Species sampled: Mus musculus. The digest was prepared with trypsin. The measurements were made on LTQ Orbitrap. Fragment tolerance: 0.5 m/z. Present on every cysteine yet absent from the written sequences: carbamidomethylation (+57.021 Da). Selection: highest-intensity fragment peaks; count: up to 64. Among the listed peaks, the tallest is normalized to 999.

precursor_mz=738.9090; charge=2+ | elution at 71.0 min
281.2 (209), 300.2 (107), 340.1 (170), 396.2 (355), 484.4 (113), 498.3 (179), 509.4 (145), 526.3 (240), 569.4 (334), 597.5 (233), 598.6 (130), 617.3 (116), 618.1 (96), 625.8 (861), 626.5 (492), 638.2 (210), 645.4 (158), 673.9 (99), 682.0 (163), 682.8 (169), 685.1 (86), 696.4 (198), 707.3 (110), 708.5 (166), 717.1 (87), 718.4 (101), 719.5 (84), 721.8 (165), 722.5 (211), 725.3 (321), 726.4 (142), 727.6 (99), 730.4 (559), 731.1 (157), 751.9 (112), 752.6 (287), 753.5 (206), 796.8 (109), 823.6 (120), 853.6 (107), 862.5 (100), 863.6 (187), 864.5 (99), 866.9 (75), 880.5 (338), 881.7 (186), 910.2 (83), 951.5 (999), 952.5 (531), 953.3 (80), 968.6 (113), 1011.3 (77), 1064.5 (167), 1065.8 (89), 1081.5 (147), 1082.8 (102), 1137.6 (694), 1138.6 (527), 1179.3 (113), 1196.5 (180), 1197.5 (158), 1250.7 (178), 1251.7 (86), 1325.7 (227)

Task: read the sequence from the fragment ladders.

Neutral mass 1475.803 Da (precursor m/z 738.9090, 2+).

y ions: C-terminus first, starting mass water plus a proton (19.018):
y2 281.2: +262.2 = a gap, perhaps D + F, or D + M(+15.99), or M + M, or V + Y
y3 396.2: +115.0 = D
y4 509.4: +113.2 = L/I
y5 638.2: +128.8 = E
y6 752.6: +114.4 = N
y7 880.5: +127.9 = K/Q
y8 951.5: +71.0 = A
y9 1137.6: +186.1 = W
y10 1250.7: +113.1 = L/I
Last y ion to whole peptide (MH+): 226.1 = a gap, perhaps E + P, or L/I + L/I

b-ion ladder, read starting at the N-terminus, from a single proton (1.007):
b 340.1: +339.1 = a gap (residues unknown)
b 526.3: +186.2 = W
b 597.5: +71.2 = A
b 725.3: +127.8 = K/Q
b 968.6: +243.3 = a gap, perhaps D + K/Q, or E + N, or G + W, or R + S
b 1081.5: +112.9 = L/I
b 1196.5: +115.0 = D
Final b -> MH+ less water: 262.3 = a gap, perhaps D + F, or D + M(+15.99), or M + M, or V + Y

Putting the steps together: <226.1>LWA(K/Q)NELD<262.2>. This is not a full sequence. Read L as L or I.

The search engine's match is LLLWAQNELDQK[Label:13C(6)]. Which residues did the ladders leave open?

LL weighs 226.168, for the gap of 226.1.
QK[Label:13C(6)] weighs 262.174, for the gap of 262.2.
Its calculated mass is 1475.808 Da, and the precursor gives 1475.803.

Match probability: 0.99
Peak assignments:
281.2 → y(2) +QK[Label:13C(6)]
396.2 → y(3) +D
509.4 → y(4) +L
638.2 → y(5) +E
752.6 → y(6) +N
880.5 → y(7) +Q
951.5 → y(8) +A
1137.6 → y(9) +W
1250.7 → y(10) +L
625.8 → y(10)++
340.1 → b(3) +LLL
526.3 → b(4) +W
597.5 → b(5) +A
725.3 → b(6) +Q
968.6 → b(8) +NE
1081.5 → b(9) +L
1196.5 → b(10) +D
862.5 → y(7)-H2O
707.3 → b(6)-H2O
1064.5 → b(9)-NH3
498.3 → a(4)
569.4 → y(9)++ or a(5)
726.4 → b(6) isotope
881.7 → y(7) isotope
952.5 → y(8) isotope
1138.6 → y(9) isotope
1197.5 → b(10) isotope
1251.7 → y(10) isotope